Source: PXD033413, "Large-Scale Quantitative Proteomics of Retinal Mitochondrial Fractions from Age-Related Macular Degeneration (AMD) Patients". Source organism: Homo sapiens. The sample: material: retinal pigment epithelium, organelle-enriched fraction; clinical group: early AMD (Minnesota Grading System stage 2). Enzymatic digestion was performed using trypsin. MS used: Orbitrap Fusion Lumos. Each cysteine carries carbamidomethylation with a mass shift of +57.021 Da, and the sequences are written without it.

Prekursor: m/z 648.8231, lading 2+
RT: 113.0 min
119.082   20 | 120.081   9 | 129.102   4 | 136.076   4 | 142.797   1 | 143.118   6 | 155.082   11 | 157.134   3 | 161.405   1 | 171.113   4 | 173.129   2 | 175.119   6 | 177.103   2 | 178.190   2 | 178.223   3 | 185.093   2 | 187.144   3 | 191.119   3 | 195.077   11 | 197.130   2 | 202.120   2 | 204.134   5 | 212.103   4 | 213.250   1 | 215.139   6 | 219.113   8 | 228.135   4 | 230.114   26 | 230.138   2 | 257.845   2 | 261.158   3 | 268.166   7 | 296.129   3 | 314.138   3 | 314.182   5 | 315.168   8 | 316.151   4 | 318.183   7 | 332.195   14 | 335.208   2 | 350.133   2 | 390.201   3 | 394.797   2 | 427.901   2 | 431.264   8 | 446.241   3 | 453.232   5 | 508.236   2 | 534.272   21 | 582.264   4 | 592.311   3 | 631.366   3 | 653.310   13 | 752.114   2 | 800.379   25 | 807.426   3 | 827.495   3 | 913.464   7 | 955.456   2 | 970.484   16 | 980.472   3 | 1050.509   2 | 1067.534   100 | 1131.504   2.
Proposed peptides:
- TQPGLFAEMFR [0.99]
Modified residues: none
Monoisotopic mass: 1295.6332 Da
Mass error: -1.2 ppm
Intensity explained: 63%
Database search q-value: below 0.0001
From protein: Phosphorylase b kinase regulatory subunit alpha, skeletal muscle isoform (PHKA1, P46020)
Position in protein: 907-917
Taxon: Homo sapiens
Order not fixed by the main ion series: T1-Q2, A7-E8, M9-F10
Peak labels: y1 +R 175.119 | y3 +MF 453.232 | y5 +AE 653.310 | y6 +F 800.379 | y7 +L 913.464 | y8 +G 970.484 | y9 +P 1067.534 | y9++ 534.272 | b2 +TQ 230.114 | y9-NH3 1050.509 | b2-H2O 212.103 | a2 202.120 | internal-GL-CO 143.118 | internal-PG 155.082 | internal-GL 171.113 | internal-FA-CO 191.119 | internal-FA 219.113 | internal-LF 261.158 | internal-PGL 268.166 | internal-GLF 318.183 | F immonium 120.081